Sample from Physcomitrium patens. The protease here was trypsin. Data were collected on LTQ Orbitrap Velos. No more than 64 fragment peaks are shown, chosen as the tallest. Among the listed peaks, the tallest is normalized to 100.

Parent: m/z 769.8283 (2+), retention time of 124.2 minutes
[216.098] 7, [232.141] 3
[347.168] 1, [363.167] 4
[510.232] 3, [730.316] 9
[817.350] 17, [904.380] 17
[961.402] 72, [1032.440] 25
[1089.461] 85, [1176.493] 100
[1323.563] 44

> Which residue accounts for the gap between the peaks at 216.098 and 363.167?
A gap of 147.069 fits phenylalanine (F), residue mass 147.068.

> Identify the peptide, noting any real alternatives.
TNFSGAGSSGYYDGR (0.99)

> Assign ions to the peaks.
232.141 = y2 | 347.168 = y3 | 510.232 = y4 | 730.316 = y6 | 817.350 = y7 | 904.380 = y8 | 961.402 = y9 | 1032.440 = y10 | 1089.461 = y11 | 1176.493 = y12 | 1323.563 = y13 | 216.098 = b2 | 363.167 = b3

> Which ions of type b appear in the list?
b2 and b3.

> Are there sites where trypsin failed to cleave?
None.

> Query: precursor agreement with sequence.
That is an error of -0.8 ppm, since the calculated m/z is 769.8290.

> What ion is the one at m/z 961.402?
The identity of the m/z 961.402 peak is y9: the last 9 residues (GSSGYYDGR), charge 1+.